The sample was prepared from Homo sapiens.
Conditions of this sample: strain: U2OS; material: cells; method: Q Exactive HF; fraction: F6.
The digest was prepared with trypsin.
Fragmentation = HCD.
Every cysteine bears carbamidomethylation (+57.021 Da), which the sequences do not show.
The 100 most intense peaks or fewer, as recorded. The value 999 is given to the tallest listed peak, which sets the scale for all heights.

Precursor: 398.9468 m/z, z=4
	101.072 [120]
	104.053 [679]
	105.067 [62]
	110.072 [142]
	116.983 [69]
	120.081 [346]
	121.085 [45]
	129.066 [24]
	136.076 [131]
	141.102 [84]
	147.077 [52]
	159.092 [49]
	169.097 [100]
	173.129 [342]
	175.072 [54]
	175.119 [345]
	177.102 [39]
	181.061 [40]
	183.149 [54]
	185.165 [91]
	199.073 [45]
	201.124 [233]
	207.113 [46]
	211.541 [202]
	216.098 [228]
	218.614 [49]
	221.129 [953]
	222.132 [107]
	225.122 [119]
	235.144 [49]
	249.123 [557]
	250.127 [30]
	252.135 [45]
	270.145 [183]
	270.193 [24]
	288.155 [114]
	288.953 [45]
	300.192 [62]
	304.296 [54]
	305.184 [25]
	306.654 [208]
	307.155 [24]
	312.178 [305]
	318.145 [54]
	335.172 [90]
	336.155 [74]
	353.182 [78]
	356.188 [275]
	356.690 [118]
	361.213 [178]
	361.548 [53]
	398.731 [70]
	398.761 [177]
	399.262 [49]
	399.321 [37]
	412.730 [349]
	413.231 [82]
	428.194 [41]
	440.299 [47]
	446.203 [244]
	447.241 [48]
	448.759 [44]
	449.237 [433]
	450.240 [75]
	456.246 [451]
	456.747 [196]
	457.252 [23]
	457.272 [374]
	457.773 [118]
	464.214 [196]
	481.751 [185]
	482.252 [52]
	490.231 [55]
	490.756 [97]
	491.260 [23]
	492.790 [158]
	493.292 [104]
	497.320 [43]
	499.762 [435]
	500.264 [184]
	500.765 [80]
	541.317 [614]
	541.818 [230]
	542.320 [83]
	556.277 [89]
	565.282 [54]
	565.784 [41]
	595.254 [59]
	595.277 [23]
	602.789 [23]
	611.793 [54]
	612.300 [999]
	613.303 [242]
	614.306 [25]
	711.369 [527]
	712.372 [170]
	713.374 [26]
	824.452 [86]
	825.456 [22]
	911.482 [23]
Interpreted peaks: 175.12 = y1 +R, 312.18 = y2 +H, 449.24 = y3 +H, 225.12 = y3^2+, 612.30 = y4 +Y, 306.65 = y4^2+, 711.37 = y5 +V, 356.19 = y5^2+, 824.45 = y6 +L, 412.73 = y6^2+, 911.48 = y7 +S, 456.25 = y7^2+, 499.76 = y8^2+ +S, 565.28 = y9^2+ +M, 249.12 = b2 +TF, 336.16 = b3 +S, 464.21 = b4 +Q, 595.25 = b5 +M, 595.28 = y4-NH3, 447.24 = y7-H2O^2+, 490.76 = y8-H2O^2+, 556.28 = y9-H2O^2+, 318.15 = b3-H2O, 446.20 = b4-H2O, 221.13 = a2, 147.08 = internal-SS-CO, 173.13 = internal-SL-CO, 175.07 = internal-SS, 201.12 = internal-SL, 216.10 = internal-SQ, 270.15 = internal-SSL-H2O, 288.16 = internal-SSL, 300.19 = internal-SLV, 101.07 = Imm-Q, 104.05 = Imm-M, 110.07 = Imm-H, 120.08 = Imm-F, 136.08 = Imm-Y, 121.09 = Imm-F M+1, 222.13 = a2 M+1, 250.13 = b2 M+1, 307.16 = y4^2+ M+1, 356.69 = y5^2+ M+1, 413.23 = y6^2+ M+1, 450.24 = y3 M+1, 456.75 = y7^2+ M+1, 457.25 = y7^2+ M+2, 491.26 = y8-H2O^2+ M+1, 500.26 = y8^2+ M+1, 500.77 = y8^2+ M+2, 565.78 = y9^2+ M+1, 613.30 = y4 M+1, 614.31 = y4 M+2, 712.37 = y5 M+1, 713.37 = y5 M+2, 825.46 = y6 M+1
Match: TFSQMSSLVYHHR (99%)
Elemental formula: C70H105N21O20S
Calculated mass: 1591.7565 Da
Explained intensity: 73%
Stretches of unproven order: T1-F2